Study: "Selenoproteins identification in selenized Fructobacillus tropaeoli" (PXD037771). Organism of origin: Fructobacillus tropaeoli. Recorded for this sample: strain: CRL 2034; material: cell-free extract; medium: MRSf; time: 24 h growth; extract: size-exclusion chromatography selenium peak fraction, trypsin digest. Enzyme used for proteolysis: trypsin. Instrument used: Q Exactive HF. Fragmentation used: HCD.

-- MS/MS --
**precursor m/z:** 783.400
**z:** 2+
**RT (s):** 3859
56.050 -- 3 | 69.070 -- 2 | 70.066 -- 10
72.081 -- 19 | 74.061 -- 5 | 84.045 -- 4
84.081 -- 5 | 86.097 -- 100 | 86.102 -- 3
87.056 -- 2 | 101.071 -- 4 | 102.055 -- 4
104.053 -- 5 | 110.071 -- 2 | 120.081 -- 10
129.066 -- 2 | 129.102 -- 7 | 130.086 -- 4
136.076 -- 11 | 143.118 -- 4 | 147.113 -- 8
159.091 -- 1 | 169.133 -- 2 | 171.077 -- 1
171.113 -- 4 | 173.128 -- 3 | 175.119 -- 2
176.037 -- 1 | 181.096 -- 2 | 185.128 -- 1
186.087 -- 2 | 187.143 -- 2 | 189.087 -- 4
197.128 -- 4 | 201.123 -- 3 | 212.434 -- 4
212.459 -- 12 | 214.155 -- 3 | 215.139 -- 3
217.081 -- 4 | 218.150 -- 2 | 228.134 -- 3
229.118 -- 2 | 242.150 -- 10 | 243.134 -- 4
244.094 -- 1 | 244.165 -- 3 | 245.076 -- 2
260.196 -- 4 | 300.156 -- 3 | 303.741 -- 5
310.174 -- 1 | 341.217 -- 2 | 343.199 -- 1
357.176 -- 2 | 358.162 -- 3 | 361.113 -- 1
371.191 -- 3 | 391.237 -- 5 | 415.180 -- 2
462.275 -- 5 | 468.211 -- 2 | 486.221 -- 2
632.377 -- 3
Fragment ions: y1 147.113, y2 260.196, y3 391.237, y4 462.275, y6 632.377, b2 129.066, b3 242.150, b4 371.191, b5 486.221, y1-H2O 129.102, y1-NH3 130.086, b5-H2O 468.211, a2 101.071, a3 214.155, a4 343.199, internal GI-CO 143.118, internal GI 171.113, internal LA 185.128, internal DL-CO 201.123, internal IE-CO 215.139, internal ED-CO 217.081, internal DL 229.118, internal IE 243.134, internal ED 245.076, internal GIE 300.156, internal IED 358.162, internal GIED 415.180, E-H2O immonium 84.045, K-NH3 immonium 84.081, L/I immonium 86.097, E immonium 102.055, M immonium 104.053, Y immonium 136.076
Rank 1: AGIEDLDGYGLAMLK (very high, 99%)
Calculated mass: 1564.7807 Da | Matched intensity: 66% | Peptide ends: one end was not made by the enzyme